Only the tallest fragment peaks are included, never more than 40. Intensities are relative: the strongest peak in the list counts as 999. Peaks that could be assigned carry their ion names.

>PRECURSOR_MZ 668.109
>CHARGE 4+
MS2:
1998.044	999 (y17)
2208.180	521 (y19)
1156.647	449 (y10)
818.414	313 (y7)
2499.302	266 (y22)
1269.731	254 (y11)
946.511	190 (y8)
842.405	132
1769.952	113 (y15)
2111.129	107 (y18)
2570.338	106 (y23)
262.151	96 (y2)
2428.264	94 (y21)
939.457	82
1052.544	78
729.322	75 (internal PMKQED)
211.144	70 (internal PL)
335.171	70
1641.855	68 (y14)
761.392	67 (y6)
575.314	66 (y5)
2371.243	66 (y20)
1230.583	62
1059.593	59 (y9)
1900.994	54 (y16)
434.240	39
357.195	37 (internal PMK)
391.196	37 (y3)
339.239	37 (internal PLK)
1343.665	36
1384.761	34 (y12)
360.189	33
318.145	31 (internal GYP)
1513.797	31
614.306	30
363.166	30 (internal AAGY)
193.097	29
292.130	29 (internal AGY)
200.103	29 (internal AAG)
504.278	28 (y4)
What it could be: {"VAAGYPLPMKQEDIPLKGWAIESR": "99%"}
Calculated mass: 2668.4047 Da; Matched intensity: 87%; Backbone bonds with an ion: 21 of 23; Source protein: Propionyl-CoA carboxylase alpha chain, mitochondrial (NEMVEDRAFT_v1g171935, A7SLP5); Location: 351-374; Taxon: Nematostella vectensis

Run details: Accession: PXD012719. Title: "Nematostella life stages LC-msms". The sample material stems from Nematostella vectensis. The protein sample was treated with trypsin for digestion. The instrument used was Q Exactive. Where isotope peaks gave a fragment's charge, it was converted to its singly charged m/z.